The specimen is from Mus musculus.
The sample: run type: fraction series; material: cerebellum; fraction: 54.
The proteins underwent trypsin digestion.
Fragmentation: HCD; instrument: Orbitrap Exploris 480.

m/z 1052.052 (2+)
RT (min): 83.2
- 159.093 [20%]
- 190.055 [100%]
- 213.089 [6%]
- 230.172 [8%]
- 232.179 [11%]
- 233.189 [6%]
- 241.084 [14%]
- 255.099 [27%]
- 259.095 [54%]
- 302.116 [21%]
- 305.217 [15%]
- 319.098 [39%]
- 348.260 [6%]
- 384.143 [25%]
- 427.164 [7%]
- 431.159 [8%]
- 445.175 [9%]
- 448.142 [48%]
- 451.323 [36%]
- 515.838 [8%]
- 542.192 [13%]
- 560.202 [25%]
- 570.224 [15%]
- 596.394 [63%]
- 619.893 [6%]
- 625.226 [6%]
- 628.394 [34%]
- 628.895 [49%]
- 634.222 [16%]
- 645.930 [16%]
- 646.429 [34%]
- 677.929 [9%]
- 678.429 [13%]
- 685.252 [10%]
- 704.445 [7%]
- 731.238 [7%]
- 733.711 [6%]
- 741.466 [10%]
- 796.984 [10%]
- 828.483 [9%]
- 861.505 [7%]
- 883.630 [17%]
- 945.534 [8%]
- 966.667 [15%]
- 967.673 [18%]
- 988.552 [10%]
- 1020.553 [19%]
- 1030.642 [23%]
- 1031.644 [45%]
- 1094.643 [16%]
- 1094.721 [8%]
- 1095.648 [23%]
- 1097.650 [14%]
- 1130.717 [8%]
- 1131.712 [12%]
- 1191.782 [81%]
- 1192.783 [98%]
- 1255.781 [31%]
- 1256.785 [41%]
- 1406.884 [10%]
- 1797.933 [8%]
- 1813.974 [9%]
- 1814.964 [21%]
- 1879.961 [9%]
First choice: (ac)-M(ox)EEWDVPQM(ox)K(tmtpro)K(tmtpro), almost certain
Modifications: acetylation on the N-terminus, oxidation on M1, oxidation on M9, a TMTpro tag on K10 and a TMTpro tag on K11
Calculated monoisotopic mass: 2102.0673 Da
Matched intensity: 66%
Bond coverage: 8 of 10
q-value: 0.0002
Protein: Guanine nucleotide-binding protein G(I)/G(S)/G(O) subunit gamma-13 (Gng13, Q9JMF3)
Position in protein: 1-11
Labelled peaks: 451.323: y1+, 883.630: y2+, 1255.781: y5+, 628.394: y5++, 677.929: y6++, 828.483: y8++, 190.055: b1+, 319.098: b2+, 448.142: b3+, 634.222: b4+, 966.667: y3-CH4SO+, 1094.721: y4-CH4SO+, 1191.782: y5-CH4SO+, 596.394: y5-CH4SO++, 645.930: y6-CH4SO++, 255.099: b2-CH4SO+, 384.143: b3-CH4SO+, 570.224: b4-CH4SO+, 685.252: b5-CH4SO+, 731.238: b5-H2O+, 427.164: int(EEW-H2O), 431.159: int(EWD), 445.175: int(EEW), 560.202: int(EEWD), 159.093: imm. W, 305.217: whole tag, 628.895: y5++ isotope, 678.429: y6++ isotope, 967.673: y3-CH4SO+ isotope, 1192.783: y5-CH4SO+ isotope, 1256.785: y5+ isotope